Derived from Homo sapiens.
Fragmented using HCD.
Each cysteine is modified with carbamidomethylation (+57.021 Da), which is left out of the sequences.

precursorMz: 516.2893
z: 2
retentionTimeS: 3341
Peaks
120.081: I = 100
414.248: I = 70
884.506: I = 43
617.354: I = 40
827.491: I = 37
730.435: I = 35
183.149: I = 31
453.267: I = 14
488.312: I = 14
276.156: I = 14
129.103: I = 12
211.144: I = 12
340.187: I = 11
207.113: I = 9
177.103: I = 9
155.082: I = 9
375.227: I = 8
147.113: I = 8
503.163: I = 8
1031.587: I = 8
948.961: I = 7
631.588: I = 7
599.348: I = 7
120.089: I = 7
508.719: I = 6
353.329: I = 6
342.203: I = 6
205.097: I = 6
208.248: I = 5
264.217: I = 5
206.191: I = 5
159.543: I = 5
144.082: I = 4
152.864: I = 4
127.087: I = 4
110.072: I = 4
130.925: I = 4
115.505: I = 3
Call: FGPLELVEK
Confidence in the match: strong
Calculated monoisotopic mass: 1030.5699 Da
Matched intensity: 81%
Bonds covered: 8 of 8
Protein: RUN and FYVE domain-containing protein 1 (RUFY1, Q96T51)
Residues: 174-182
Organism: Homo sapiens
Measured neutral mass: 1030.564 Da
Order not fixed by the main ion series: none
Peaks accounted for:
| m/z | ion |
|---|---|
| 120.081 | imm(F) |
| 127.087 | internal GP-28 |
| 129.103 | y_1-18 |
| 147.113 | y_1 |
| 155.082 | internal GP |
| 177.103 | a_2 |
| 183.149 | internal PL-28 |
| 205.097 | b_2 |
| 211.144 | internal PL |
| 276.156 | y_2 |
| 340.187 | internal PLE |
| 342.203 | internal ELV |
| 375.227 | y_3 |
| 414.248 | y_7^2 |
| 488.312 | y_4 |
| 599.348 | y_5-18 |
| 617.354 | y_5 |
| 730.435 | y_6 |
| 827.491 | y_7 |
| 884.506 | y_8 |